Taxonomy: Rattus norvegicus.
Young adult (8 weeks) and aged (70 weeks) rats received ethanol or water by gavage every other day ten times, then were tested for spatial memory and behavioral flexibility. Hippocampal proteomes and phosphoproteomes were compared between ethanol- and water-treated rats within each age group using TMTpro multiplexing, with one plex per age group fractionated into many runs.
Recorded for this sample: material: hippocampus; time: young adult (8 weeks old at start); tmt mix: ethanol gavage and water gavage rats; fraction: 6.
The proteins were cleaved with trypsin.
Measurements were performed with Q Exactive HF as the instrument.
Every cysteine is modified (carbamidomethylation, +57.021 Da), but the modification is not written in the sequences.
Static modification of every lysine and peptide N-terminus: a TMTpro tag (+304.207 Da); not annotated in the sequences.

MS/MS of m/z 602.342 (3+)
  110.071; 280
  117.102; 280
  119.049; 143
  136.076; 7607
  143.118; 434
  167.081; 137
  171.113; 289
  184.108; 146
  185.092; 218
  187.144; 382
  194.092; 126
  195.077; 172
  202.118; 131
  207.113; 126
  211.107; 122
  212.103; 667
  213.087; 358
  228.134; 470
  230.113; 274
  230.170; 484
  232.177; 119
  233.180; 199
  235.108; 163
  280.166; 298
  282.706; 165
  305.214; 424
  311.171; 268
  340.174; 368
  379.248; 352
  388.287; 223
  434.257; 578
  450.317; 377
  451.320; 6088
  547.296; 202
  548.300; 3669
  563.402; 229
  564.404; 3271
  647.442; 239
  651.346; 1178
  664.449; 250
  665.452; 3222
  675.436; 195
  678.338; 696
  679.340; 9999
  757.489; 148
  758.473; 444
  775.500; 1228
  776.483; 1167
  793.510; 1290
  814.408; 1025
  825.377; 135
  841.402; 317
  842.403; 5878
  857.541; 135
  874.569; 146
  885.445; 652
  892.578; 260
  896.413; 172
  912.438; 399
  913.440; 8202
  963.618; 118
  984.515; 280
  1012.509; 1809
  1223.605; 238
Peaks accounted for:
451.320,y1 +K
564.404,y2 +L
282.706,y2++
665.452,y3 +T
793.510,y4 +Q
892.578,y5 +V
963.618,y6 +A
434.257,b1 +E
548.300,b2 +N
679.340,b3 +M
842.403,b4 +Y
913.440,b5 +A
1012.509,b6 +V
647.442,y3-H2O
775.500,y4-H2O
776.483,y4-NH3
874.569,y5-H2O
825.377,b4-NH3
896.413,b5-NH3
1223.605,b8-H2O
651.346,a3
814.408,a4
885.445,a5
984.515,a6
143.118,int(AV-CO)
171.113,int(AV)
202.118,int(QT-CO)
207.113,int(YA-CO)
212.103,int(QT-H2O)
228.134,int(VQ)
230.113,int(QT)
235.108,int(YA)
136.076,imm(Y)
305.214,intact tag
Top candidate: ENMYAVQTLK
Certainty: 99%
Runners-up: -
Mods: only the fixed ones
Molecular formula: C68[13C]14H135N15[15N]4O23S
Monoisotopic mass: 1804.0050 Da
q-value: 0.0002
Protein match: Epsin-1 (Epn1, O88339)
Protein positions: 98-107
Order not fixed by the main ion series: none